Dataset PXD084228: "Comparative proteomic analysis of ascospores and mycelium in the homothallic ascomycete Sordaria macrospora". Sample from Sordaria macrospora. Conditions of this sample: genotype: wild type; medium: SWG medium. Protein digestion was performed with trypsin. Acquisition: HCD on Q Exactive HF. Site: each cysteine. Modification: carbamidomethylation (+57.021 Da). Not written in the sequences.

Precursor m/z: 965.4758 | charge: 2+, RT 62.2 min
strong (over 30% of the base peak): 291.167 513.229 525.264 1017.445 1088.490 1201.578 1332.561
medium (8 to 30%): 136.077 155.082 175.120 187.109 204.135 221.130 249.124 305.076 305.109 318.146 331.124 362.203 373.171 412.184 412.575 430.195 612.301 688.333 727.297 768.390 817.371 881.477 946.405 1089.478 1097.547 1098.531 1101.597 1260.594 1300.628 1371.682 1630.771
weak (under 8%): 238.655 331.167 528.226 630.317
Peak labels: 204.135 = y2 +GK; 291.167 = y3 +S; 362.203 = y4 +A; 525.264 = y5 +Y; 688.333 = y6 +Y; 817.371 = y7 +E; 946.405 = y8 +E; 1017.445 = y9 +A; 1088.490 = y10 +A; 1201.578 = y11 +I; 1300.628 = y12 +V; 1371.682 = y13 +A; 1630.771 = y16 +GSD; 187.109 = b2 +VS; 630.317 = b7; 612.301 = b7-H2O; 331.124 = int(GSDA); 373.171 = int(IGSD); 136.077 = Imm-Y
Rank 1: VSIGSDAVIAAEEYYASGK
Confidence in the match: firm, 99%
Modifications: none; Chemical formula: C85H132N20O31; Monoisotopic mass: 1928.9367 Da; Explained intensity: 60%; Cleavages seen: 14 of 18; Stretches of unproven order: V1-S2, G4-D6, G18-K19